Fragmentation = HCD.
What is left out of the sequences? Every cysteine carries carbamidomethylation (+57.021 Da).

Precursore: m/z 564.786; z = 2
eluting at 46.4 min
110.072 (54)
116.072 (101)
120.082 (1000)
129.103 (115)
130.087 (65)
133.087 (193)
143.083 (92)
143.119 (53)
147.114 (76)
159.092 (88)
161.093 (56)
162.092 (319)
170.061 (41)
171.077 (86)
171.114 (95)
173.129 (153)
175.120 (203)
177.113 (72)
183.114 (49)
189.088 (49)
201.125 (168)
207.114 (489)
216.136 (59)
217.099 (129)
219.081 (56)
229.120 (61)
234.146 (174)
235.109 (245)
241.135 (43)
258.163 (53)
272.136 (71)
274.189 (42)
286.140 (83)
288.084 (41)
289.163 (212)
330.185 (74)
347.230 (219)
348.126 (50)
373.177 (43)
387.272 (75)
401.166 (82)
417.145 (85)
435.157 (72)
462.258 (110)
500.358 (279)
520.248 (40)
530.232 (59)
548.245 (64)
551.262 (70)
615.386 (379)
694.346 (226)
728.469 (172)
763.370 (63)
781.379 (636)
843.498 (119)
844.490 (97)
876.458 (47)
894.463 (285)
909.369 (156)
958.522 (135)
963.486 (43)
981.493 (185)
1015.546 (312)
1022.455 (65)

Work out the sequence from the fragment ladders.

The precursor is at m/z 564.786, its charge is 2+, and its neutral mass is 1127.557 Da.

Stepping through the y ions from the C-terminus, beginning from water plus a proton (19.018):
y1 147.114: +128.096 = K
y2 234.146: +87.032 = S
y3 347.230: +113.084 = L/I
y4 462.258: +115.028 = D
y6 694.346: +232.088 = a mass that would fit M + T
y7 781.379: +87.033 = S
y8 894.463: +113.084 = L/I
y9 981.493: +87.030 = S
Delta (MH+ - last y): 147.07 = F

From these steps alone: FSLS(232.088 Da)DLSK. Mass does not tell L from I, so L stands for either.

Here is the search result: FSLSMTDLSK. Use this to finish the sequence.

The gap of 232.088 is MT, calculated 232.088.
Total: 1127.553 Da calculated, 1127.557 Da from the precursor.

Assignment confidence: 99%
Marked peaks:
120.082: imm. F
129.103: y1-H2O
130.087: y1-NH3
147.114: y1
173.129: int SL-CO
183.114: int SL-H2O
201.125: int SL
207.114: a2
216.136: y2-H2O
217.099: b2-H2O
219.081: int SM
229.120: int DL
234.146: y2
235.109: b2
330.185: b3-H2O
347.230: y3
348.126: int MTD
435.157: int SMTD
462.258: y4
694.346: y6
763.370: y7-H2O
781.379: y7
876.458: y8-H2O
894.463: y8
963.486: y9-H2O
981.493: y9